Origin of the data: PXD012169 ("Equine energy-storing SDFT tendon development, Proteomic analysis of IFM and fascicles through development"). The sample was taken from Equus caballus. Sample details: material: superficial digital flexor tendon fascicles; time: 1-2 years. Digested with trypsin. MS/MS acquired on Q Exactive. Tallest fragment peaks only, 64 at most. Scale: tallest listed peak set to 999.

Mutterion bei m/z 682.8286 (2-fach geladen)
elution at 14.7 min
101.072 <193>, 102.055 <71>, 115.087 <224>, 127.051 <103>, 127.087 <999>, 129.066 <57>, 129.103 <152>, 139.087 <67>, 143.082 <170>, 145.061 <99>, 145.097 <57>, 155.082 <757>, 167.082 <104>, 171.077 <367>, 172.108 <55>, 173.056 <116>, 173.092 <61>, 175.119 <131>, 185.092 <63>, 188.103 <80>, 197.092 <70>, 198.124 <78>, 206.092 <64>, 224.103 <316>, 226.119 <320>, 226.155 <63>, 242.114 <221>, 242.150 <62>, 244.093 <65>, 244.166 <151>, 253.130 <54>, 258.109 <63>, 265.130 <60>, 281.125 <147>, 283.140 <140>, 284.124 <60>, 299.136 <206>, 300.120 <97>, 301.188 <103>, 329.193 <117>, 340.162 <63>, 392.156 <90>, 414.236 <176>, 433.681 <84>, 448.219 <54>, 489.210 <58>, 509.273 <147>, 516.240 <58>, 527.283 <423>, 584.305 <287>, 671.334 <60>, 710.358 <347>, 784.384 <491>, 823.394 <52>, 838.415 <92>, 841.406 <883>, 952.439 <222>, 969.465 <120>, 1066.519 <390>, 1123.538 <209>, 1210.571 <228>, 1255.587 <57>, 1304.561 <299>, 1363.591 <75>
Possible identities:
  GPSGPQGP(ox)SGP(ox)P(ox)GPK (prob. 90%)
PTMs: oxidation on P8, oxidation on P11 and oxidation on P12
Formula: C57H89N17O22
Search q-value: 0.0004
Protein: Collagen type I alpha 1 chain (COL1A1, A0A9L0RB71)
Protein positions: 407-421
Residues whose order the peaks leave open: G1-P2, P14-K15
Fragment annotation: {"imm. Q": 101.07, "SG-H2O internal": 127.05, "a2": 127.09, "y1-H2O": 129.10, "GP(ox)-CO internal": 143.08, "SG internal": 145.06, "b2": 155.08, "PS-H2O internal": 167.08, "GP(ox) internal": 171.08, "PS internal": 185.09, "PQ-CO internal": 198.12, "b3-H2O": 224.10, "PQ internal": 226.12, "y2-H2O": 226.16, "b3": 242.11, "y2": 244.17, "GP(ox)S internal": 258.11, "b4-H2O": 281.13, "GPQ internal": 283.14, "GP(ox)P(ox) internal": 284.12, "b4": 299.14, "y3": 301.19, "GPQG internal": 340.16, "y4": 414.24, "y5": 527.28, "y6": 584.31, "y7": 671.33, "y8": 784.38, "y9-H2O": 823.39, "y9": 841.41, "y10-NH3": 952.44, "y10": 969.47, "y11": 1066.52, "y12": 1123.54, "y13": 1210.57}